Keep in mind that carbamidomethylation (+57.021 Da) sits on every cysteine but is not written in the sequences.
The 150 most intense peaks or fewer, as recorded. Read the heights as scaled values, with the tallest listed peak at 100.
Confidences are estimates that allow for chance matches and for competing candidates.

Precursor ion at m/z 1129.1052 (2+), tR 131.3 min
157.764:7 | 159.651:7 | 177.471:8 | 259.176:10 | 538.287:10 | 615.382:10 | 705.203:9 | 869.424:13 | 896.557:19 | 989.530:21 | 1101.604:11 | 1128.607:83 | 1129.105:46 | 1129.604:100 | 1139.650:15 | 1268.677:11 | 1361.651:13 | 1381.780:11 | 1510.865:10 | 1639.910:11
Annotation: 615.382 y5, 896.557 y8 +PAI, 1139.650 y10 +NE, 1268.677 y11 +E, 1381.780 y12 +L, 989.530 b9, 1361.651 b12 +ENE, 1129.105 precursor 2+, 1129.604 precursor 2+ isotope
Interpretation: GFTEALEKLENEPAIQQVLK
ID confidence: fairly high, 90%
Not ruled out: -
Formula: C101H165N25O33 | Calculated monoisotopic mass: 2256.2002 Da | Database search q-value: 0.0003 | Protein: Peroxisomal acyl-coenzyme A oxidase 2 (ACOX2, Q99424) | Location: 554-573 | Organism: Homo sapiens | Residues the ladder does not order: G1-K8, N11-E12, P13-I15, Q16-K20

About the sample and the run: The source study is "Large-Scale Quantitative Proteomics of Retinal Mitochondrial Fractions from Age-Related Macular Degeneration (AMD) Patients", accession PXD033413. Sample organism: Homo sapiens. Sample conditions: material: retinal pigment epithelium, organelle-enriched fraction; clinical group: no AMD (Minnesota Grading System stage 1). The digesting enzyme was trypsin. The data come from Orbitrap Fusion Lumos.